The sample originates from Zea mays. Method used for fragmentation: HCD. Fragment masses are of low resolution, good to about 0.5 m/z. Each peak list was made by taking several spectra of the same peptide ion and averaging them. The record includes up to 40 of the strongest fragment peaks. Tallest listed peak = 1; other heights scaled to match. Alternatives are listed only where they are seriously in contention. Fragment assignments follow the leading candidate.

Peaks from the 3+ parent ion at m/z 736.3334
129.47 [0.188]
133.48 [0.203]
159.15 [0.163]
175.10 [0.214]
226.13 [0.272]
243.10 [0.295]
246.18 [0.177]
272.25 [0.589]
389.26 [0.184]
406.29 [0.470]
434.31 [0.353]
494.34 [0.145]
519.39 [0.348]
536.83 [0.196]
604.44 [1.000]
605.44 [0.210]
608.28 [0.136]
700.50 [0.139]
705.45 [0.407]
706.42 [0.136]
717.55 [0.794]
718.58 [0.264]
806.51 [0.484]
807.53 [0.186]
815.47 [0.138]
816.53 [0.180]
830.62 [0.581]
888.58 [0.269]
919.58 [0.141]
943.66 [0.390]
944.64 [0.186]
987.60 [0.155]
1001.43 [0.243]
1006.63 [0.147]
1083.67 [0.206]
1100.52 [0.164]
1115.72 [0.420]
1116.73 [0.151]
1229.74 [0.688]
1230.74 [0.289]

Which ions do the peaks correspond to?
175.10  y1
406.29  y4
519.39  y5
705.45  y6
806.51  y7
919.58  y8
1006.63  y9
434.31  b3
815.47  b6
1001.43  b8
1100.52  b9
389.26  y4-NH3
246.18  a2
159.15  immonium W
706.42  y6 isotope
807.53  y7 isotope

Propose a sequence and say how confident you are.
C(cam)IC(cam)EHDEGVTSLTWLGSSR
Certainty: firm

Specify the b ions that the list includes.
b3, b6, b8 and b9.

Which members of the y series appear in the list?
y1, y4, y5, y6, y7, y8 and y9.